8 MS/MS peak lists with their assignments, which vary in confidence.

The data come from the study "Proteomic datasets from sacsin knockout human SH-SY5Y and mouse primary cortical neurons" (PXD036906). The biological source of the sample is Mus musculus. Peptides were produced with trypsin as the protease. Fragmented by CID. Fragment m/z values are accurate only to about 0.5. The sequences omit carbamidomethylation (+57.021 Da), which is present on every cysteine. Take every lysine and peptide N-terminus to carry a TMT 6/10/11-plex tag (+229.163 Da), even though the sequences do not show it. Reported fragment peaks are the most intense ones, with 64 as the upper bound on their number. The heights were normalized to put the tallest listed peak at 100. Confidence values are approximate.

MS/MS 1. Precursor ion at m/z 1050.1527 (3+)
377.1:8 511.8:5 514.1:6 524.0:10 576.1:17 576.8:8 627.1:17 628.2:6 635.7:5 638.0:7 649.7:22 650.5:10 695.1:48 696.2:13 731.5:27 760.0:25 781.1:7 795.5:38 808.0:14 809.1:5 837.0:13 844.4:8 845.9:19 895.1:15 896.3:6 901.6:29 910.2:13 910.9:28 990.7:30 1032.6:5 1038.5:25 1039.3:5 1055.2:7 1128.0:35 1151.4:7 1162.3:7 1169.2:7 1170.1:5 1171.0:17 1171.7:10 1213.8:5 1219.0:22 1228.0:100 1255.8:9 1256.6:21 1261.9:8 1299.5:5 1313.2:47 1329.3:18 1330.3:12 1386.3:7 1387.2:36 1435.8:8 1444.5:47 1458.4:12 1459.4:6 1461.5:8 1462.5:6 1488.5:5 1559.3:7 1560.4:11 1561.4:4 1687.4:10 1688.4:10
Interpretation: FHIPQVAEFYGATECNCSLGNFDSR
Probability: 99%
Molecular formula: C135[13C]4H203N36[15N]O43S2
Precursor error: -0.6 ppm
Fragment assignments: 377.1 = b1 or y3; 511.8 = b7++; 514.1 = b2; 524.0 = y4; 576.1 = b8++; 627.1 = b3; 628.2 = b3 isotope; 638.0 = y5; 649.7 = b9++; 695.1 = y6; 696.2 = y6 isotope; 731.5 = b10++; 760.0 = b11++; 795.5 = b12++; 808.0 = y7; 809.1 = y7 isotope; 844.4 = y15++; 845.9 = b13++; 895.1 = y8; 896.3 = y8 isotope; 901.6 = b14-H2O++ or b14-NH3++; 910.9 = b14++; 1038.5 = b16-H2O++; 1055.2 = y9; 1128.0 = b17++; 1151.4 = b8; 1169.2 = y10; 1170.1 = y10 isotope; 1171.0 = b18++; 1219.0 = b19-NH3++ or b19-H2O++; 1228.0 = b19++; 1255.8 = b20++; 1261.9 = y22++; 1313.2 = b21++; 1329.3 = y11; 1330.3 = y11 isotope; 1444.5 = b23++ or b10-NH3; 1458.4 = y12; 1459.4 = y12 isotope; 1461.5 = b10; 1462.5 = b10 isotope; 1559.3 = y13; 1687.4 = y15; 1688.4 = y15 isotope

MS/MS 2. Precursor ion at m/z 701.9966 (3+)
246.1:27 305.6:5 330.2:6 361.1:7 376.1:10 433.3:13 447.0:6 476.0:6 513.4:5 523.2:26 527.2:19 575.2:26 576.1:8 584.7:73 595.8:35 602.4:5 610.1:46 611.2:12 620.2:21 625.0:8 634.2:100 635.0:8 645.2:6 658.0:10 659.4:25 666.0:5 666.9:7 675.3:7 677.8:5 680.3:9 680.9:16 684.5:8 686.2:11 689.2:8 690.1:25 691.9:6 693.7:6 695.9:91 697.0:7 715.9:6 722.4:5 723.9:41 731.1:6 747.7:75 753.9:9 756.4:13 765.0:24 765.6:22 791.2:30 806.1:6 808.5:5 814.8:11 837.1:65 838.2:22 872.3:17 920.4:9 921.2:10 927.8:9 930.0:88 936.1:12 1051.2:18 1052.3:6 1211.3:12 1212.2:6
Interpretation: GVHSPWCDVFDVDDAR
Probability: 99%
Molecular formula: C89[13C]4H135N24[15N]O29S
Precursor error: -0.1 ppm
Fragment assignments: 246.1 = y2; 305.6 = b4++; 361.1 = y3; 447.0 = b6++; 476.0 = y4; 523.2 = b3; 527.2 = b7++; 575.2 = y5; 576.1 = y5 isotope; 584.7 = b8++; 610.1 = b4; 611.2 = b4 isotope; 634.2 = b9++; 689.2 = b5-H2O; 690.1 = y6; 695.9 = precursor-H2O+++; 747.7 = y12++; 756.4 = b11-H2O++; 765.0 = b11++; 791.2 = y13++; 814.8 = b12++; 837.1 = y7; 838.2 = y7 isotope; 872.3 = b13++; 930.0 = b14++; 936.1 = y8; 1051.2 = y9; 1052.3 = y9 isotope; 1211.3 = y10; 1212.2 = y10 isotope

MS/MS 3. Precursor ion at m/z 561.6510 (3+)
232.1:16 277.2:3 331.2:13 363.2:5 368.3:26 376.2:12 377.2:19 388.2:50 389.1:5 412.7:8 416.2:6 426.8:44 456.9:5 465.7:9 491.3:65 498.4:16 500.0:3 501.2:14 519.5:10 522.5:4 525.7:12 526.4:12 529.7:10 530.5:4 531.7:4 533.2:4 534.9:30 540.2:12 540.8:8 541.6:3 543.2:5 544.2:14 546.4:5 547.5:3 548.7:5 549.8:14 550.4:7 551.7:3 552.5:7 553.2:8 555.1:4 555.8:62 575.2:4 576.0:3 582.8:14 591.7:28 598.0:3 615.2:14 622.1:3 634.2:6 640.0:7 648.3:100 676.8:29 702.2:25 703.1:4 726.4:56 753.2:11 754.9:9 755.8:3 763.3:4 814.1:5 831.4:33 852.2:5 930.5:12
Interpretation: HSVSIVESNLGVGR
Probability: 99%
Molecular formula: C69[13C]4H124N21[15N]O23
Precursor error: -0.1 ppm
Fragment assignments: 232.1 = y2; 277.2 = b3++; 331.2 = y3; 377.2 = b5++; 388.2 = y4; 389.1 = y4 isotope; 416.2 = y8++; 426.8 = b6++; 465.7 = y9++; 491.3 = b7++; 501.2 = y5; 522.5 = y10++; 534.9 = b8++; 553.2 = b3; 555.8 = precursor-H2O+++; 582.8 = b9-H2O++; 591.7 = b9++; 615.2 = y6 or y12++; 648.3 = b10++; 676.8 = b11++; 726.4 = b12++; 754.9 = b13++; 831.4 = y8; 930.5 = y9

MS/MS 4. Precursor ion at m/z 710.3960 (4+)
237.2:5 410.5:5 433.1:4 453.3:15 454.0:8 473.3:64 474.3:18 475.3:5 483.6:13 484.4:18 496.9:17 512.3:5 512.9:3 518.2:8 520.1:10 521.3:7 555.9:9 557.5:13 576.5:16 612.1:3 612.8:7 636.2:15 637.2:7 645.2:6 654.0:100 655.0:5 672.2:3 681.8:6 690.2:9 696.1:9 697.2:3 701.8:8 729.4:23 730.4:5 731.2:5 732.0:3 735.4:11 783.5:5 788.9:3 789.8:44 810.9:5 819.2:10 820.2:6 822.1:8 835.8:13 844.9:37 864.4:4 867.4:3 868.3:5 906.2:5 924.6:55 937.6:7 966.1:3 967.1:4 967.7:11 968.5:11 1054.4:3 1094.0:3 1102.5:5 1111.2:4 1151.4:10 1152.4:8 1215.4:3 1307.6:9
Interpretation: NFTNLFGQPLVCLLSPTAYPK
Probability: 90%
Molecular formula: C127[13C]8H210N28[15N]2O34S
Precursor error: -0.2 ppm
Fragment assignments: 453.3 = y6++; 473.3 = y2; 474.3 = y2 isotope; 483.6 = b6++; 496.9 = y7++; 576.5 = b8++; 636.2 = y3; 637.2 = y3 isotope; 672.2 = b10-H2O++; 690.2 = y10++ or y4-NH3; 810.9 = b12++; 819.2 = b5; 820.2 = b5 isotope; 844.9 = y13++; 867.4 = b13++; 967.7 = b15++; 1151.4 = b8; 1152.4 = b8 isotope

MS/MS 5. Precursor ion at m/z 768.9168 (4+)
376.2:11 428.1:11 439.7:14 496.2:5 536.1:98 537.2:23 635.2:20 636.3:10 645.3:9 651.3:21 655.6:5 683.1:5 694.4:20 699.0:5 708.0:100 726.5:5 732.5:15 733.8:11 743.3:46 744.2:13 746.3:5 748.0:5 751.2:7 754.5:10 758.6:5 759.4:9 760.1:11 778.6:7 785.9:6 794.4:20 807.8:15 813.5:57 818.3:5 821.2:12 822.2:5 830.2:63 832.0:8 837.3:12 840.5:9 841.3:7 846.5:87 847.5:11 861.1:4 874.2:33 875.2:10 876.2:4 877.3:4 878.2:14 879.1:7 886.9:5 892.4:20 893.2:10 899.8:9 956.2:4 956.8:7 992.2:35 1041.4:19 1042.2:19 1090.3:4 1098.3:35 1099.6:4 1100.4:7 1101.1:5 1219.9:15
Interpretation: IATLDMPSDQIAANLQAVINEVCK
Probability: 99%
Molecular formula: C127[13C]8H228N32[15N]2O42S2
Precursor error: -0.6 ppm
Fragment assignments: 376.2 = y1; 439.7 = y5++; 496.2 = y6++; 536.1 = y2; 537.2 = y2 isotope; 635.2 = y3; 636.3 = y3 isotope; 645.3 = y9++; 651.3 = b10++; 708.0 = b11++; 743.3 = b5 or b12++; 746.3 = y4-H2O; 794.4 = y12++; 830.2 = y13++; 874.2 = b6; 875.2 = b6 isotope; 877.3 = y14-H2O++; 878.2 = y5; 879.1 = y5 isotope; 892.4 = b15++; 992.2 = b17++; 1041.4 = b18++; 1098.3 = b19++; 1219.9 = b21++

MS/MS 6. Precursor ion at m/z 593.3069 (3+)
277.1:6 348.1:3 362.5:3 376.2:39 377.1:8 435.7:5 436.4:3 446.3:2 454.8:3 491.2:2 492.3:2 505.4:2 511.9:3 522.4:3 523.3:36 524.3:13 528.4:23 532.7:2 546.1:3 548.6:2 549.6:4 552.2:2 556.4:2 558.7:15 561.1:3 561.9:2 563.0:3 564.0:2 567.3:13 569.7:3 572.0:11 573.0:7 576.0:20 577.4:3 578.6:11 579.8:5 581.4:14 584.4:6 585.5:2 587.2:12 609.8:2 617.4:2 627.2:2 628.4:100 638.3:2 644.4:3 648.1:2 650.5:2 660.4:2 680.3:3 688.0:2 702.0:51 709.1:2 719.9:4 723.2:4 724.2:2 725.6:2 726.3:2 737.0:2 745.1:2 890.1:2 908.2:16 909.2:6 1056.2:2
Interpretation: AEEEGYFEAFK
Probability: 99%
Molecular formula: C77[13C]8H122N14[15N]2O25
Precursor error: +0.7 ppm
Fragment assignments: 376.2 = y1; 377.1 = y1 isotope; 435.7 = y5++; 454.8 = b6++; 523.3 = y2; 524.3 = y2 isotope; 528.4 = b7++; 587.2 = precursor-H2O+++; 628.4 = b9++; 702.0 = b10++; 723.2 = y4; 724.2 = y4 isotope; 908.2 = b6; 909.2 = b6 isotope

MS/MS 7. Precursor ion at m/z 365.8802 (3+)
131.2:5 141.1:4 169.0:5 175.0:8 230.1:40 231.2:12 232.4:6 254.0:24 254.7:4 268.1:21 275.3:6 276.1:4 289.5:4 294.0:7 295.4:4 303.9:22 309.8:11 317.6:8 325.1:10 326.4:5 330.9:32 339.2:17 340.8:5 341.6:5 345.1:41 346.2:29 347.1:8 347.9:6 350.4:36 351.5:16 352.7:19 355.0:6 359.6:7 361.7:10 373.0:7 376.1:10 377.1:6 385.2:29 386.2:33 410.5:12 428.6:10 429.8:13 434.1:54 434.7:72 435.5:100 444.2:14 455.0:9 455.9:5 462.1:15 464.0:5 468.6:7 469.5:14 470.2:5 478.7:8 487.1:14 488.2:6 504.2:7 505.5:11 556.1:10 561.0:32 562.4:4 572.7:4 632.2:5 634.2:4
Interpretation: HPAVWTR
Probability: 80%
Fragment assignments: 175.0 = y1; 268.1 = b3++; 317.6 = b4++; 339.2 = a1; 444.2 = y3-H2O; 462.1 = y3

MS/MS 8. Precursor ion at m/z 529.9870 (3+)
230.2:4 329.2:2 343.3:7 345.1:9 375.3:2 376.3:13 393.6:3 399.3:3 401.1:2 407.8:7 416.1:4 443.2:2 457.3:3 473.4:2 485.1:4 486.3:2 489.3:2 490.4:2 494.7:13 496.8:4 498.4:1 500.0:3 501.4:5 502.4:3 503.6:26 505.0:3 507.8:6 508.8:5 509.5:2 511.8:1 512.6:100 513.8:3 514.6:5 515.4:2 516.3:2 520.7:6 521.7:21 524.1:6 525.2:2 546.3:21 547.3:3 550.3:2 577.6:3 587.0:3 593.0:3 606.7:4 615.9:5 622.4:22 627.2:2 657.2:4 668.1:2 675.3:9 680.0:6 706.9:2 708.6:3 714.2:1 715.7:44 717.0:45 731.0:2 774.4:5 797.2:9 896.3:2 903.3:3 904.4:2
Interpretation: DALREVEGLK
Probability: 99%
Molecular formula: C64[13C]8H124N16[15N]2O21
Precursor error: -0.4 ppm
Fragment assignments: 345.1 = b1; 376.3 = y1; 407.8 = b5++; 416.1 = b2; 457.3 = b6++; 489.3 = y2; 512.6 = b7-H2O++; 546.3 = y3; 547.3 = y3 isotope; 622.4 = y9++; 675.3 = y4; 774.4 = y5